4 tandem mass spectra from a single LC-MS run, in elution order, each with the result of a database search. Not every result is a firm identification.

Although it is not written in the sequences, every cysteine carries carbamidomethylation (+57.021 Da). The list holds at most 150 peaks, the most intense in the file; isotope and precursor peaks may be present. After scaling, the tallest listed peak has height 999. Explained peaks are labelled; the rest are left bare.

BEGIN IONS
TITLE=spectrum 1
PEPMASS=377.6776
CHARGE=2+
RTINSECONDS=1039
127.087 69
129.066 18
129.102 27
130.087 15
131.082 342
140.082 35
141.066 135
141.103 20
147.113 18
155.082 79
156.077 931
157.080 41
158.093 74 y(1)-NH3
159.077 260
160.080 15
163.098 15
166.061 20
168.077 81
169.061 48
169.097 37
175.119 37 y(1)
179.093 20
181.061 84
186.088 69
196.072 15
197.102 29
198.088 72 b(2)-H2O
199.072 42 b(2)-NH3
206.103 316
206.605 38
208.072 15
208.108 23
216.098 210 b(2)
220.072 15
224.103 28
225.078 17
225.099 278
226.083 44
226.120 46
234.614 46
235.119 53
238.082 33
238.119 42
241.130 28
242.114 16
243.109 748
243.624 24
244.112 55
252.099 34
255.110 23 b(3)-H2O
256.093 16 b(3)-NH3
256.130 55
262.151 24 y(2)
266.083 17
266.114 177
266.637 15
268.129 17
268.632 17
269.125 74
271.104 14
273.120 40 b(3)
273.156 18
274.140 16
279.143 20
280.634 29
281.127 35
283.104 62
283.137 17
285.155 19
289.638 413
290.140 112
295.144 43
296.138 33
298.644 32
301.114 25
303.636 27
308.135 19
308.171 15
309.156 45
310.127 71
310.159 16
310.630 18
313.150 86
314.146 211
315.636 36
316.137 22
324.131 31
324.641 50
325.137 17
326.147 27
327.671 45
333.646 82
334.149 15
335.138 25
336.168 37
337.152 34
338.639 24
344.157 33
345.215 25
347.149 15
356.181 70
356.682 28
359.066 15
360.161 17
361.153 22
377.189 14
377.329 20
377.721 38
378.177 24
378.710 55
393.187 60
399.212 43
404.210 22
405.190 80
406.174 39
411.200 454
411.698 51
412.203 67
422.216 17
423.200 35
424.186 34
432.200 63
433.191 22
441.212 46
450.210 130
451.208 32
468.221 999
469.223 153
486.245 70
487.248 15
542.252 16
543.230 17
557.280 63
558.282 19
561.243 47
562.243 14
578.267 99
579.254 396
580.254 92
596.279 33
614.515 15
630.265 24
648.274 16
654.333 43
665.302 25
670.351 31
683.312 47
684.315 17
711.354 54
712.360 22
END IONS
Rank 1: SQGYGSR
Certainty: 70%
Also possible: none

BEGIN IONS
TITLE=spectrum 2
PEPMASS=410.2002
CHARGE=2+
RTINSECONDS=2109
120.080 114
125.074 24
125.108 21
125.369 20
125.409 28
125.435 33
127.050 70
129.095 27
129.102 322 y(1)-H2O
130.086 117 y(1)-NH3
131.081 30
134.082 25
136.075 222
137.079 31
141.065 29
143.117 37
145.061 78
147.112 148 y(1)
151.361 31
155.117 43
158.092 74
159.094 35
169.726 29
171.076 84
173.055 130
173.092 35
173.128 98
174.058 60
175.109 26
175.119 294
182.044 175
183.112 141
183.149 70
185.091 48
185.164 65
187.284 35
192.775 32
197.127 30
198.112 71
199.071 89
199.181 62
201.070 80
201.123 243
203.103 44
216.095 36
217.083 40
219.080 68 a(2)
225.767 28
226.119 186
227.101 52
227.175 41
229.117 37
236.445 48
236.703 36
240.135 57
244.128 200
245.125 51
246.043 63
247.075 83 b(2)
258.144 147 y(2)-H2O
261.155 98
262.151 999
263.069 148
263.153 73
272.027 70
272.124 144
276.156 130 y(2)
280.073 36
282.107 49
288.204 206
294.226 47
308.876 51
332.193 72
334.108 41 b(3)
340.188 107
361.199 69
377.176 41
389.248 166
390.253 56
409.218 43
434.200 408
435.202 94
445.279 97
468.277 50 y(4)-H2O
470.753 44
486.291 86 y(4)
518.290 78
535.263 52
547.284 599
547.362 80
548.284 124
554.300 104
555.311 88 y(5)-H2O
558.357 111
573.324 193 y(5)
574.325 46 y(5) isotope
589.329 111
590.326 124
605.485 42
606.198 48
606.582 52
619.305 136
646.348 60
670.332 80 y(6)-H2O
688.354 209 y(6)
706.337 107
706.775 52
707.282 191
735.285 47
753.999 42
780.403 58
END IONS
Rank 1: MDSPLEK
Certainty: 85%
Also possible: MDSPIEK (prob. 5%)
I/L variants: identical fragment masses.

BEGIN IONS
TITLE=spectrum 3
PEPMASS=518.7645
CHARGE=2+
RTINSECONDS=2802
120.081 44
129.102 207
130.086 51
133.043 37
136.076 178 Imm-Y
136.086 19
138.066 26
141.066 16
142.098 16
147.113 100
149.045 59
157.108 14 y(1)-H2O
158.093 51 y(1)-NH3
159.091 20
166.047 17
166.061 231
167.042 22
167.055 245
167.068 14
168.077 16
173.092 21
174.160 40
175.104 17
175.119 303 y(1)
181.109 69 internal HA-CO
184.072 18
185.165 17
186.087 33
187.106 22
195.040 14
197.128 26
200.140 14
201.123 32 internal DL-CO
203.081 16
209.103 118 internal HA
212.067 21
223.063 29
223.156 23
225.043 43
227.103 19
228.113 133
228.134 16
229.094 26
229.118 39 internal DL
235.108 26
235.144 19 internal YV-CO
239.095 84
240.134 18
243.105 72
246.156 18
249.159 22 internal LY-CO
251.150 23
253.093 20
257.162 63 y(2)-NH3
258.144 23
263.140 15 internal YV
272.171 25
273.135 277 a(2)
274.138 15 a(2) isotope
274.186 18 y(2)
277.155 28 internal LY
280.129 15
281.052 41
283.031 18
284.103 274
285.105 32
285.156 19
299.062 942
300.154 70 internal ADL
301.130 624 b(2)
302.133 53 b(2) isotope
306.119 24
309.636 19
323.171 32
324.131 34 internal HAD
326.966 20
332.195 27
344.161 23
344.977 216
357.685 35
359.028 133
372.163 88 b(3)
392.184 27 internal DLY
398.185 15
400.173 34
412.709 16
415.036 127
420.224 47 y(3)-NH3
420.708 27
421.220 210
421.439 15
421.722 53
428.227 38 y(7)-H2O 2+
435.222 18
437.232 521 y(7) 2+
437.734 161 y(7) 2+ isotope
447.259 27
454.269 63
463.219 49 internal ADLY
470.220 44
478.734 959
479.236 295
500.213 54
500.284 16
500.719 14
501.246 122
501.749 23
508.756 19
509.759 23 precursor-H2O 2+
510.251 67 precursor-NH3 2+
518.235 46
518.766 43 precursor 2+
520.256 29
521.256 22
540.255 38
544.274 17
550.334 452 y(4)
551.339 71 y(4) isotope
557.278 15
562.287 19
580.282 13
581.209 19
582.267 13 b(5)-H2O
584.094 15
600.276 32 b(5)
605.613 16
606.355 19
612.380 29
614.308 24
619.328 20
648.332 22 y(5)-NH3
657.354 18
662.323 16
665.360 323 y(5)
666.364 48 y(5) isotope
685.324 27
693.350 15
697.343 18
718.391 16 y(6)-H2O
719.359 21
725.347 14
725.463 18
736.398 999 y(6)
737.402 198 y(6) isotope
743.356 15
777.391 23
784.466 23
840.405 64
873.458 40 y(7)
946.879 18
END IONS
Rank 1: YHADLYVR
Certainty: 99%
Also possible: none

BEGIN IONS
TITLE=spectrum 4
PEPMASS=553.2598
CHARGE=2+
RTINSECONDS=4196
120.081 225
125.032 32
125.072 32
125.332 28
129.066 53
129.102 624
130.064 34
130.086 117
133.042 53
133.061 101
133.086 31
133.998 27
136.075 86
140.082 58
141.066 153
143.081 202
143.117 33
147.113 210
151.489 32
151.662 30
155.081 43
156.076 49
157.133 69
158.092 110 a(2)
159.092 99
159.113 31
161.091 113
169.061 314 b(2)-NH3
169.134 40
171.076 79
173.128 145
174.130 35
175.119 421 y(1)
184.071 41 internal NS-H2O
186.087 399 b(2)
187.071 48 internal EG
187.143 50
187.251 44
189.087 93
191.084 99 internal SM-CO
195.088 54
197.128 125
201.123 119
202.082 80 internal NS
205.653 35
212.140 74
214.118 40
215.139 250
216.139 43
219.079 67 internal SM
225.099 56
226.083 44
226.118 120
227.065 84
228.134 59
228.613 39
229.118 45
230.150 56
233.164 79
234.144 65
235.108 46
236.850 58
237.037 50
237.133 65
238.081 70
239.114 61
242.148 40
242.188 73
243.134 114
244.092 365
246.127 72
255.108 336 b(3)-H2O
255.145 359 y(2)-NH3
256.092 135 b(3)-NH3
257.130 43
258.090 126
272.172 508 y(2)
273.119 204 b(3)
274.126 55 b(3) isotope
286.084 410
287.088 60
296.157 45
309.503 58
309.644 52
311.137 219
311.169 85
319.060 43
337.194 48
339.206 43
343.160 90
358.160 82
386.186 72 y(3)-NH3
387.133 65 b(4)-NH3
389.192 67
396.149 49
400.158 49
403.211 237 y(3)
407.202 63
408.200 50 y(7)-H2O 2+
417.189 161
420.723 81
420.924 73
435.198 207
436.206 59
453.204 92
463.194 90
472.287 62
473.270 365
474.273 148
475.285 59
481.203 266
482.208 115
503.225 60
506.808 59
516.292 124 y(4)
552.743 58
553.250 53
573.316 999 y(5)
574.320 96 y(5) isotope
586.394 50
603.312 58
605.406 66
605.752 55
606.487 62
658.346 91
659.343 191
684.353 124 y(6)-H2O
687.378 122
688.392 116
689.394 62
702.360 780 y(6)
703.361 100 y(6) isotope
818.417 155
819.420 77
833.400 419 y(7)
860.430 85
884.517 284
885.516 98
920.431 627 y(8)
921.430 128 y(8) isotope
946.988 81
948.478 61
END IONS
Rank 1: ANSMEGLMPR
Certainty: 99%
Also possible: none

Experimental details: Taxon: Homo sapiens. Affinity purification–mass spectrometry map of protein interactors for about 400 human solute carrier transporters, each expressed as a doxycycline-inducible strep-HA-tagged bait in HEK 293 cells. This subset holds two biological replicate pulldowns of a single bait, SLC15A3. Recorded for this sample: strain: HEK 293 Jump In T-REx; material: cells; genotype: overexpression of strep-HA-tagged SLC15A3; treatment: doxycycline induction; dose: 1 µg/mL doxycycline; time: 24 h induction; medium: high-glucose DMEM with 10% FBS; extract: StrepTactin affinity purification. Enzyme: trypsin. How were the spectra acquired? On Q Exactive, using HCD.